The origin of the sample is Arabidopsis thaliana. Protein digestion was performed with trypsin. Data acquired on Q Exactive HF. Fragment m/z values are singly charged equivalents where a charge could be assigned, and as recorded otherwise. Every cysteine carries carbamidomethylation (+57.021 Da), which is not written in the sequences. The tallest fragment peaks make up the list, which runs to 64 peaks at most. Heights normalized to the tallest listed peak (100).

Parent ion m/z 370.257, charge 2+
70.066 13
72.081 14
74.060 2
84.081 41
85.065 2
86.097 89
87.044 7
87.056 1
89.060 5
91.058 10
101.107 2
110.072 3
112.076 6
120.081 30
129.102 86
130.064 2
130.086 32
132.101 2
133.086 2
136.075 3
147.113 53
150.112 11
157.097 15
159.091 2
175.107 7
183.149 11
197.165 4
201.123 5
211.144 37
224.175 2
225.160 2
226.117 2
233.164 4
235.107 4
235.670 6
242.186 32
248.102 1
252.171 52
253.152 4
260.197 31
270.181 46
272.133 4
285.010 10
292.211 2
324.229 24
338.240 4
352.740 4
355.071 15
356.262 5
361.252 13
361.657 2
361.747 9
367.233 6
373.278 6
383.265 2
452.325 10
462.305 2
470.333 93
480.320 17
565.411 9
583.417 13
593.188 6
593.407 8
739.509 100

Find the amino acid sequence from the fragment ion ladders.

For the precursor at m/z 370.257 in charge state 2+, the neutral mass is 738.499 Da.

From the C-terminus, the y series, with water plus one proton (19.018) as its origin:
y1 147.113: +128.095 = K
y2 260.197: +113.084 = L/I
y3 373.278: +113.081 = L/I
y4 470.333: +97.055 = P
y5 583.417: +113.084 = L/I
From the last y ion to the whole peptide (MH+): 156.09 = maybe R, or G + V; order not shown

The b-ion series, read from the N-terminus, with a start of 1.007 (one proton):
b ion 157.097: +156.090 = maybe R, or G + V; order not shown
b ion 270.181: +113.084 = L/I
b ion 367.233: +97.052 = P
b ion 480.320: +113.087 = L/I
b ion 593.407: +113.087 = L/I
What remains between the final b ion and the whole peptide (MH+, less water)? 128.09 = K

Putting the steps together: (156.090 Da)LPLLK. This is not a full sequence. Leu and Ile weigh the same, so both are written L.

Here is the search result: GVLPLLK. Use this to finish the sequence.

GV accounts for the 156.090 gap (calc. 156.090).
Calculated mass 738.500 Da; observed 738.499 Da.

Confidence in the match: 0.98
What each peak is: [(147.113, "y1"), (260.197, "y2"), (373.278, "y3"), (470.333, "y4"), (235.670, "y4++"), (583.417, "y5"), (292.211, "y5++"), (157.097, "b2"), (270.181, "b3"), (367.233, "b4"), (480.320, "b5"), (593.407, "b6"), (130.086, "y1-NH3"), (452.325, "y4-H2O"), (252.171, "b3-H2O"), (462.305, "b5-H2O"), (129.102, "a2"), (242.186, "a3"), (565.411, "a6"), (361.252, "p-H2O++"), (361.747, "p-NH3++"), (739.509, "p"), (183.149, "internal LP-CO"), (211.144, "internal LP"), (324.229, "internal LPL"), (70.066, "imm. P"), (72.081, "imm. V"), (84.081, "imm. K-NH3"), (86.097, "imm. L/I"), (101.107, "imm. K")]